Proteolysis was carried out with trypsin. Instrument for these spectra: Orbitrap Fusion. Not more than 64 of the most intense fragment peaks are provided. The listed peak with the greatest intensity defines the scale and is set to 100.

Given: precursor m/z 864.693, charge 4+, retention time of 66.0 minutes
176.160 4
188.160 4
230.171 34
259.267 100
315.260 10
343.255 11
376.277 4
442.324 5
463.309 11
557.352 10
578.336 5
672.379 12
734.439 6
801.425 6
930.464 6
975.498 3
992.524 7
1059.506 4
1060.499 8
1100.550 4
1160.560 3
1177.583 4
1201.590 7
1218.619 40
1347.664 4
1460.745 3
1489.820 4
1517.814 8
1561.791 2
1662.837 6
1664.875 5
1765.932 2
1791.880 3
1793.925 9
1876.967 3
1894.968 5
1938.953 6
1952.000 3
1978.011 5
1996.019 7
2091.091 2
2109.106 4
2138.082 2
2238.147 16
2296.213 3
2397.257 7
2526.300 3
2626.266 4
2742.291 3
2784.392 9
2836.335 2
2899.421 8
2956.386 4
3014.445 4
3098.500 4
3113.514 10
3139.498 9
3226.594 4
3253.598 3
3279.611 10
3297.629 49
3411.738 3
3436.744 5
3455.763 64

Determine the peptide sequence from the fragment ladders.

Taking the precursor at m/z 864.693 with its charge of 4+, we get a neutral mass of 3454.743 Da.

We read the y series from the C-terminus, starting from water plus a proton (19.018):
y1 376.277: +357.259 = K(+229.16)
y2 463.309: +87.032 = S
y3 578.336: +115.027 = D
y4 734.439: +156.103 = R
y6 992.524: +258.085 = tentatively E + E
y8 1218.619: +226.095 = maybe E + P; order not shown
y9 1347.664: +129.045 = E
y10 1460.745: +113.081 = L/I
y11 1561.791: +101.046 = T
y12 1662.837: +101.046 = T
y13 1791.880: +129.043 = E
y14 1938.953: +147.073 = F
y15 2296.213: +357.260 = K(+229.16)
y16 2397.257: +101.044 = T
y17 2526.300: +129.043 = E
y19 2784.392: +258.092 = tentatively E + E
y20 2899.421: +115.029 = D
y21 3014.445: +115.024 = D
y22 3113.514: +99.069 = V
Remainder from the last y ion to MH+: 342.24 = L/I with the terminal +229.16

In the b series, reading runs from the N-terminus and begins at a proton (1.007):
b1 343.255: +342.248 = L/I with the terminal +229.16
b2 442.324: +99.069 = V
b3 557.352: +115.028 = D
b4 672.379: +115.027 = D
b5 801.425: +129.046 = E
b6 930.464: +129.039 = E
b7 1059.506: +129.042 = E
b8 1160.560: +101.054 = T
b9 1517.814: +357.254 = K(+229.16)
b10 1664.875: +147.061 = F
b11 1793.925: +129.050 = E
b12 1894.968: +101.043 = T
b13 1996.019: +101.051 = T
b14 2109.106: +113.087 = L/I
b15 2238.147: +129.041 = E

Together the steps give (tmt)-LVDDEEETK(tmt)FETTLE[gap 226.095][gap 258.085]RDSK(tmt), with each open stretch written as its mass. I and L are not distinguished.

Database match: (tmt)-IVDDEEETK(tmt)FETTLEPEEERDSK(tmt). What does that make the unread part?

226.095: PE, 226.095 by calculation
258.085: EE, 258.085 by calculation
The whole peptide comes to 3454.745 Da, against 3454.743 measured.

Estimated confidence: 0.99
Ion assignments:
mz,ion
230.171,cleaved tag
315.260,a1
343.255,b1
376.277,y1
442.324,b2
463.309,y2
557.352,b3
578.336,y3
672.379,b4
734.439,y4
801.425,b5
930.464,b6
975.498,y6-NH3
992.524,y6
1059.506,b7
1160.560,b8
1201.590,y8-NH3
1218.619,y8
1347.664,y9
1460.745,y10
1489.820,a9
1517.814,b9
1561.791,y11
1662.837,y12
1664.875,b10
1765.932,a11
1791.880,y13
1793.925,b11
1876.967,b12-H2O
1894.968,b12
1938.953,y14
1978.011,b13-H2O
1996.019,b13
2091.091,b14-H2O
2109.106,b14
2238.147,b15
2296.213,y15
2397.257,y16
2526.300,y17
2784.392,y19
2899.421,y20
3014.445,y21
3113.514,y22
3455.763,precursor